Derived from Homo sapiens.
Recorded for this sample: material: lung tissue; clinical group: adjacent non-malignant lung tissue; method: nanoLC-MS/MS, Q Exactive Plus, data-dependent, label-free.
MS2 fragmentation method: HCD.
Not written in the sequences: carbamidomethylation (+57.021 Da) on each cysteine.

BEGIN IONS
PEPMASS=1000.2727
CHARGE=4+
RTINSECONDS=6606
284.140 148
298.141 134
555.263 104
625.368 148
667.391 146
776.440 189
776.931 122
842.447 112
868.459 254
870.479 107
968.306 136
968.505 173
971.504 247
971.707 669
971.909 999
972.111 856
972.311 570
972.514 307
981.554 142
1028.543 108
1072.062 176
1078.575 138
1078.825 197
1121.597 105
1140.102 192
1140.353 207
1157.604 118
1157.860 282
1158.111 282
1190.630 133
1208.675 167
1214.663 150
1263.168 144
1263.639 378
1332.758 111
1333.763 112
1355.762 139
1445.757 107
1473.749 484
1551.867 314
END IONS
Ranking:
* SDGYWVVSNRVPIPWVSGTSASTPVFGGILSLINEHR (0.90)
PTMs: none | Formula: C182H277N49O53 | Calculated mass: 3997.0486 Da | Matched intensity: 32% | Bonds covered: 11 of 36 | Protein match: Tripeptidyl-peptidase 1 (TPP1, O14773) | Measured neutral mass: 3997.062 Da | Order taken from the database: S1-I13, P14-W15, G18-A21, S22-T23, P24-V25, G27-I29, S31-I33, N34-R37
Matched peaks: y4 (555.263); y7 (868.459); y8 (981.554); y11 (1208.675); y12 (1355.762); y14 (1551.867); y14++ (776.440); y16++ (870.479); y20++ (1028.543); y21++ (1072.062); y22++ (1121.597); y24++ (1263.168); y24+++ (842.447); b13 (1473.749); b24-H2O++ (1263.639); a13 (1445.757)